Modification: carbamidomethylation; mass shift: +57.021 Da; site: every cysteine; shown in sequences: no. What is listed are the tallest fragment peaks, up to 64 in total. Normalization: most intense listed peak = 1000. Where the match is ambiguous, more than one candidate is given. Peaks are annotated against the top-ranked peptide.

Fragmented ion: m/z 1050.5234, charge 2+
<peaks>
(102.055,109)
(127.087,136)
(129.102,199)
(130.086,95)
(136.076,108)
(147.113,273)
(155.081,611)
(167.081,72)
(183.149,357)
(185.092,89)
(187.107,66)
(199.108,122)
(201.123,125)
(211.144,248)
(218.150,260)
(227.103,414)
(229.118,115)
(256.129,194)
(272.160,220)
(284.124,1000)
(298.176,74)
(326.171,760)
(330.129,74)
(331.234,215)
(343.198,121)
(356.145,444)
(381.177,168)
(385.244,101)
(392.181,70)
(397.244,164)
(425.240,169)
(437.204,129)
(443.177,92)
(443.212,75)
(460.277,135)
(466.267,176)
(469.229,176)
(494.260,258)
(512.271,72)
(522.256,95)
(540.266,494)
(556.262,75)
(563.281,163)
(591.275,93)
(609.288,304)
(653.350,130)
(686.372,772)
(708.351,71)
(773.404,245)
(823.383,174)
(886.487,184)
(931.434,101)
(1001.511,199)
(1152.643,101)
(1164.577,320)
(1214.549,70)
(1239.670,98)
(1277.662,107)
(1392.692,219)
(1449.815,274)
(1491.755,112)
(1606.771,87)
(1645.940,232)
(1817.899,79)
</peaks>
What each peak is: b(3) 284.124; y(6) 686.372; internal PLD 326.171; b(2) 155.081; internal PLDVD 540.266; internal PEE 356.145; internal EP 227.103; internal PL-CO 183.149; y(10) 1164.577; b(6) 609.288; y(1) 147.113; y(2) 218.150; b(5) 494.260; internal PL 211.144; y(7) 773.404; y(12) 1392.692; y(3) 331.234; y(1)-H2O 129.102; y(9) 1001.511; a(3) 256.129; y(8) 886.487; a(5) 466.267; internal PEEL 469.229; b(8) 823.383; internal PLDV 425.240; b(4) 381.177; a(2) 127.087; y(4) 460.277; internal PLDVDI 653.350; y(2)-NH3 201.123; internal EP-CO 199.108; internal LD 229.118; y(13) 1491.755; immonium E 102.055; immonium Y 136.076; y(11) 1277.662; y(1)-NH3 130.086; b(6)-H2O 591.275; internal SPEE 443.177; internal SP 185.092; y(14) 1606.771; internal LDVD 443.212; internal LSP 298.176; internal DVD 330.129; internal SP-H2O 167.081; b(7) 708.351; internal DIY 392.181; b(11) 1214.549
Rank 1: PGEPLDVDIYDLSPEELAK [0.99]
Modified residues: none
Chemical formula: C94H146N20O34
Precursor error: +0.6 ppm
Share of listed intensity explained: 84%
Cleavages seen: 16 of 18
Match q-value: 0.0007
Protein match: Glutamine synthetase (Synpcc7942_2156, Q31L83)
Measured neutral mass: 2099.032 Da

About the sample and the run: The biological source of the sample is Synechococcus elongatus PCC 7942 = FACHB-805. Sample conditions: strain: PCC 7942; material: isolated thylakoid membranes; genotype: wild type; medium: BG11; treatment: growth light (40 µmol photons m-2 s-1); time: 14 days. Proteolysis was carried out with trypsin. These spectra were measured on Q Exactive.